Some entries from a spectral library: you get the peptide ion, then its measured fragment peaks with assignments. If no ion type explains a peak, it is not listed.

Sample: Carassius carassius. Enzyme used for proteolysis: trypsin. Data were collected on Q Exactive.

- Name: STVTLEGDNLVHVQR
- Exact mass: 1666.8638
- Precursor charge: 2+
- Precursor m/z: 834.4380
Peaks
(175.1182,8) <y1>,
(187.1436,4) <internal TL-CO>,
(189.0878,5) <b2>,
(215.1388,7) <internal TL>,
(270.1444,10) <b3-H2O>,
(303.1765,8) <y2>,
(371.1924,24) <b4-H2O>,
(389.2024,7) <b4>,
(402.2442,13) <y3>,
(539.3055,43) <y4>,
(638.3711,29) <y5>,
(865.5067,15) <y7>,
(1037.5428,100) <y9>,
(1166.6002,94) <y10>,
(1279.6700,21) <y11>,
(1380.7253,38) <y12>
$$$$
Match probability: 0.99

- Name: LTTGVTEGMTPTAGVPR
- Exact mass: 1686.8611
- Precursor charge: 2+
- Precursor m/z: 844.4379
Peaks
(175.1185,2) <y1>,
(187.0705,2) <internal EG>,
(197.1280,2) <b2-H2O>,
(215.1394,8) <b2>,
(258.1458,3) <internal TGV>,
(272.1716,11) <y2>,
(298.1765,3) <b3-H2O>,
(355.1964,2) <b4-H2O>,
(359.1943,4) <internal TTGV>,
(373.2068,3) <b4>,
(428.2631,3) <y4>,
(454.2613,3) <b5-H2O>,
(472.2743,5) <b5>,
(697.3967,33) <y7>,
(798.4452,19) <y8>,
(929.4908,10) <y9>,
(986.5028,67) <y10>,
(1115.5466,30) <y11>,
(1216.5955,100) <y12>,
(1315.6682,12) <y13>,
(1372.6908,7) <y14>,
(1473.7301,5) <y15>
$$$$
Match probability: 0.99